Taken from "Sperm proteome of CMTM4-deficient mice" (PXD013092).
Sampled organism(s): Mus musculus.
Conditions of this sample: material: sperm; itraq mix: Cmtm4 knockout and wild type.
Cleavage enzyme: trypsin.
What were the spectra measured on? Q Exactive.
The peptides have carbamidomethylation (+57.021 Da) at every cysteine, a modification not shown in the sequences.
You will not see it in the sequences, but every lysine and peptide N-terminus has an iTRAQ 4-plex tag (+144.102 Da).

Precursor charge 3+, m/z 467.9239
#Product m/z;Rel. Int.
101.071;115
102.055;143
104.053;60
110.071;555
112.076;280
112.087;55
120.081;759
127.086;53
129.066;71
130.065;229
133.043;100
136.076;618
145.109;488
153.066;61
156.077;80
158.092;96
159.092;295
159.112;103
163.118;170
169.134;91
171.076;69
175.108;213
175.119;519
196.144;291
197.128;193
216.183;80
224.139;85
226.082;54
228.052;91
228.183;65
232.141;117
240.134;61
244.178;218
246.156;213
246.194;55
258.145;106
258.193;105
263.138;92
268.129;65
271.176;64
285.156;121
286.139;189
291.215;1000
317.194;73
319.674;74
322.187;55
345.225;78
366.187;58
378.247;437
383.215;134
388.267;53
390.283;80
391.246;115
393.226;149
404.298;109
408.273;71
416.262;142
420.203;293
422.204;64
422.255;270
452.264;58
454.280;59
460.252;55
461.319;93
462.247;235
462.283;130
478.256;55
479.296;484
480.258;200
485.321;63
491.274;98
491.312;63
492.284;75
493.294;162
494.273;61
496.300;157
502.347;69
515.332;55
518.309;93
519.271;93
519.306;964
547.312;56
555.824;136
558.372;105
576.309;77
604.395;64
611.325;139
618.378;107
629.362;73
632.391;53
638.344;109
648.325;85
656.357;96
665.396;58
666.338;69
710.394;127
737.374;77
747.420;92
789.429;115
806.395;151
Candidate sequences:
1. TFSWASVTSK | near certain
Elemental formula: C59[13C]6H100N14[15N]2O18 | Calculated mass: 1400.7544 Da | Matched intensity: 32% | Bonds covered: 8 of 9 | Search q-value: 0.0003 | Species: Mus musculus | Precursor neutral mass: 1400.750 Da | Residues the ladder does not order: S6-V7
Ions assigned:
291.22 y1
378.25 y2
479.30 y3
665.40 y5
246.16 b1
393.23 b2
480.26 b3
666.34 b4
737.37 b5
648.33 b4-H2O
806.40 b6-H2O
452.26 a3
638.34 a4
462.25 prec-NH3+++
240.13 int. ASV-H2O
258.15 int. ASV
120.08 immonium F
159.09 immonium W
145.11 tag ion